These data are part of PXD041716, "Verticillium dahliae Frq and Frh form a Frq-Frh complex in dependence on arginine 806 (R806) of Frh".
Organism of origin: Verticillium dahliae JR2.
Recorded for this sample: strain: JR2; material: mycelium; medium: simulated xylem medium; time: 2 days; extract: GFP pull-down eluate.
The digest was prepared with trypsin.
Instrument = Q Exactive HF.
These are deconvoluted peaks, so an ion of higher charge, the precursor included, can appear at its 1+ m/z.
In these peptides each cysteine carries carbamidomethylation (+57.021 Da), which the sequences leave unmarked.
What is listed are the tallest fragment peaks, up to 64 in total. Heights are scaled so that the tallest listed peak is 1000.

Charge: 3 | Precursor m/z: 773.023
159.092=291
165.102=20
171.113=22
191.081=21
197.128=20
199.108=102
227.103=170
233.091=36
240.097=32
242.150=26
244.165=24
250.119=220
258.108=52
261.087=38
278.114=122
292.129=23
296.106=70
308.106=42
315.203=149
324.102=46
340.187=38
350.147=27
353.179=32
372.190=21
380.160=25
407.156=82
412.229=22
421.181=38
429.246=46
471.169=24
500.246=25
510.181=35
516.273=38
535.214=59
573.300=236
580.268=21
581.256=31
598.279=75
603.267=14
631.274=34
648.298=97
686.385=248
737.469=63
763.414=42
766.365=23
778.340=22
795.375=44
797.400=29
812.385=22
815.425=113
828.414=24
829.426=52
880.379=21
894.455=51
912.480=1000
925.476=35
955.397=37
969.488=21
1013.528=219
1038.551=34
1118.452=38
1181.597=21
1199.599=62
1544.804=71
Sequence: NYEQLFCYWTPEIGSNPAK, probability 99%
Modified residues: only the fixed ones
Monoisotopic mass: 2316.0521 Da
Bond coverage: 15 of 18
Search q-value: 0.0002
Source protein: Eukaryotic translation initiation factor 3 subunit B (PRT1, A0A2J8DTU9)
Location: 374-392
Ions assigned: y9 = 912.480; immonium W = 159.092; y7 = 686.385; y6 = 573.300; a2 = 250.119; y10 = 1013.528; int(PE) = 227.103; y3 = 315.203; b2 = 278.114; y8 = 815.425; int(TP) = 199.108; b5 = 648.298; b3 = 407.156; int(PEIGSN) = 598.279; int(CY-CO) = 296.106; y11 = 1199.599; b4 = 535.214; int(EQ) = 258.108; int(CY) = 324.102; y4 = 429.246; b6 = 795.375; int(FC) = 308.106; y5 = 516.273; b2-NH3 = 261.087; b8 = 1118.452; int(PEI) = 340.187; b7 = 955.397; int(CYW) = 510.181; b5-NH3 = 631.274; int(EQ-H2O) = 240.097; int(YW) = 350.147; int(QL) = 242.150; int(FCY) = 471.169; b6-NH3 = 778.340; int(IG) = 171.113; int(IGSN) = 372.190; y11-H2O = 1181.597